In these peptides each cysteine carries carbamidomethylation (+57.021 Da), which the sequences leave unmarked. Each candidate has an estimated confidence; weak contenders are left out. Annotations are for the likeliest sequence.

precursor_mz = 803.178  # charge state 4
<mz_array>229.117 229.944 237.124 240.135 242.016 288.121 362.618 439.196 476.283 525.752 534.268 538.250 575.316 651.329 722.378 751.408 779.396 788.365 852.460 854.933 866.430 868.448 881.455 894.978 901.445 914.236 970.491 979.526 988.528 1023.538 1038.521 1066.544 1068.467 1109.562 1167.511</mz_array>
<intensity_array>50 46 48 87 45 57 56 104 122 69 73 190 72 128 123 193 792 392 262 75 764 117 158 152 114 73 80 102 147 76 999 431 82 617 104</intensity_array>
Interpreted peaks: 439.196: b5; 534.268: b6-H2O; 538.250: y4; 651.329: y5; 722.378: y6; 779.396: y7; 852.460: y17-H2O^2+; 866.430: y8; 979.526: y9; 1066.544: y10
ID: [-17.0265]-QVNGGLKPVFALGHSLGEVSAVSLSGALDFEK, probability 0.90
Modifications: cyclisation to pyroglutamate on the N-terminus; Molecular formula: C145H229N37O45; Calculated mass: 3208.6768 Da; Share of listed intensity explained: 42%; Backbone bonds with an ion: 8 of 31; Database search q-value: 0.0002

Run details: Experimental condition: organism: Helicobacter pylori. Enzyme used for proteolysis: trypsin.